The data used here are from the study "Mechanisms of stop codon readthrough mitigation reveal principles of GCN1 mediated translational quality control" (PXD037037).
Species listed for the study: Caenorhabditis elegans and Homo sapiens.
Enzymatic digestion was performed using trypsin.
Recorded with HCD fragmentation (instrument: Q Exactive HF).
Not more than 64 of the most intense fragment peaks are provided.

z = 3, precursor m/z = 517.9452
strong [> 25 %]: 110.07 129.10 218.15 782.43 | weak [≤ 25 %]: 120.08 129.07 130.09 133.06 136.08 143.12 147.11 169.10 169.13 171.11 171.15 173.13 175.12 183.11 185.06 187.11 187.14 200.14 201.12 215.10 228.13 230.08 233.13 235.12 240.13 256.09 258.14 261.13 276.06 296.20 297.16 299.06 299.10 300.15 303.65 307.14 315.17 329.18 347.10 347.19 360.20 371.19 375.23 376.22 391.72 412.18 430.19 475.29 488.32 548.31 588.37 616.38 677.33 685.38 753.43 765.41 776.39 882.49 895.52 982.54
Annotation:
- y6, 782.43
- imm(H), 110.07
- y1, 175.12
- DGG internal, 230.08
- y4, 548.31
- b2, 129.07
- b3, 228.13
- GGLS internal, 315.17
- y8, 982.54
- y5, 685.38
- y6++, 391.72
- GLS internal, 258.14
- GLS-H2O internal, 240.13
- a3, 200.14
- y7, 895.52
ID: GAVDGGLSIPHSTK[Carbamidomethyl]R - moderate, 70%; anything else - very weak, 30%
Precursor neutral mass: 1550.814 Da